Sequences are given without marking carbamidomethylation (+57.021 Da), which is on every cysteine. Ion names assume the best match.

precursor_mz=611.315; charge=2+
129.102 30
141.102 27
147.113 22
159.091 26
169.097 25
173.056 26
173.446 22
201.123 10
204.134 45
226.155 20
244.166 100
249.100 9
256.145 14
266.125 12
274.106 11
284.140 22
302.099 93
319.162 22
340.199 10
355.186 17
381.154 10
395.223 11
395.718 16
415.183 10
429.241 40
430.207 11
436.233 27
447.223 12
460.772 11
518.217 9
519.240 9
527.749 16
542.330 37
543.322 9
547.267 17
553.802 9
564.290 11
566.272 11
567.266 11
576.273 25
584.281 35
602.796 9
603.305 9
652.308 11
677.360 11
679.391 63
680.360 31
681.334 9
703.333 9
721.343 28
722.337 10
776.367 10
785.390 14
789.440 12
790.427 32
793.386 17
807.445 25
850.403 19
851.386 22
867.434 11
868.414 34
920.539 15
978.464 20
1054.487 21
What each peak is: 129.102 y(1)-H2O, 147.113 y(1), 173.056 b(2), 226.155 y(2)-H2O, 244.166 y(2), 266.125 QH internal, 274.106 a(3), 302.099 b(3), 340.199 y(6) 2+, 395.718 y(7)-NH3 2+, 415.183 b(4), 429.241 y(4), 436.233 QHLG internal, 460.772 y(8) 2+, 542.330 y(5), 553.802 y(10) 2+, 602.796 parent-NH3 2+, 679.391 y(6), 776.367 b(7)-NH3, 790.427 y(7)-NH3, 793.386 b(7), 807.445 y(7), 850.403 b(8), 920.539 y(8), 978.464 b(9)
Proposed sequence: DGEIQHLGQPK (0.99)
Formula: C52H84N16O18
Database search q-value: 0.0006
Organism: Fusobacterium nucleatum
Measured neutral mass: 1220.615 Da
Residues whose order the peaks leave open: none

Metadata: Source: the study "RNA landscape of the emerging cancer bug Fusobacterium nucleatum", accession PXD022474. The sample material stems from Fusobacterium nucleatum subsp. nucleatum ATCC 23726. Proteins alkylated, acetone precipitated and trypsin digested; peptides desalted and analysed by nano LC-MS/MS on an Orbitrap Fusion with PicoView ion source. Sample conditions: strain: ATCC 23726. Protease used: trypsin. Spectra from Orbitrap Fusion, fragmentation method HCD.